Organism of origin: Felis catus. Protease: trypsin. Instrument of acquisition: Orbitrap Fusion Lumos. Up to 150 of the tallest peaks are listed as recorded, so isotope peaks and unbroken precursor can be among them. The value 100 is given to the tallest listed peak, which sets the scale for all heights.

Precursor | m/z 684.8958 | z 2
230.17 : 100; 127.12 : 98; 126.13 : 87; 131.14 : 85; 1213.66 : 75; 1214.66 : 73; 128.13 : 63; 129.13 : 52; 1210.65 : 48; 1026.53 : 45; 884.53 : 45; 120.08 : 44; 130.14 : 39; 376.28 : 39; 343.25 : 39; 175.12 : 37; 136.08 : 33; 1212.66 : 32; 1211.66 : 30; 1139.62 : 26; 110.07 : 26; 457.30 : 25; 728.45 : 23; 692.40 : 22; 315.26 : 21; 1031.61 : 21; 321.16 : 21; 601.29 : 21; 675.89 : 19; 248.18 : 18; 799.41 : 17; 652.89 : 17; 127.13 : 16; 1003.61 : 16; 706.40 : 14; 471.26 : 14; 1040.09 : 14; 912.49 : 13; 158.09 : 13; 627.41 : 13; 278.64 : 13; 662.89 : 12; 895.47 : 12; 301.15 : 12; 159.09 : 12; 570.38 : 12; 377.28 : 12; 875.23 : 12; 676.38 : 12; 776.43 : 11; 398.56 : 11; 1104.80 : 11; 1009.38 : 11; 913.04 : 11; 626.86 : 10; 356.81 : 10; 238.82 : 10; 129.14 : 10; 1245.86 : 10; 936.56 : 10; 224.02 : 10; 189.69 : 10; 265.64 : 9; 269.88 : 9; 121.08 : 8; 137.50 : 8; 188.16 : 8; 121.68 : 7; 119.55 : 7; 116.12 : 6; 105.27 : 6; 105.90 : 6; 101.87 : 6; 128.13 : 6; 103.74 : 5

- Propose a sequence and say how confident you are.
  (tmt)-LNLGTVGFYR, near certain, 99%

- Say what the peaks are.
  120.08 -> imm. F | 121.08 -> imm. F+i | 126.13 -> reporter | 127.12 -> reporter | 127.13 -> reporter | 128.13 -> reporter | 128.13 -> reporter | 129.13 -> reporter | 129.14 -> reporter | 130.14 -> reporter | 131.14 -> reporter | 136.08 -> imm. Y | 158.09 -> y1-NH3 | 175.12 -> y1 | 230.17 -> intact tag | 315.26 -> a1 | 321.16 -> y2-NH3 | 343.25 -> b1 | 457.30 -> b2 | 570.38 -> b3 | 627.41 -> b4 | 675.89 -> prec-H2O^2 | 676.38 -> prec-NH3^2 | 728.45 -> b5 | 799.41 -> y7 | 884.53 -> b7 | 912.49 -> y8 | 1003.61 -> a8 | 1026.53 -> y9 | 1031.61 -> b8

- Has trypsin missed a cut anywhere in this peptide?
  There are none.

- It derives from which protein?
  Aminopeptidase (NPEPPS, A0ABI7XWW4), residues 581 to 590.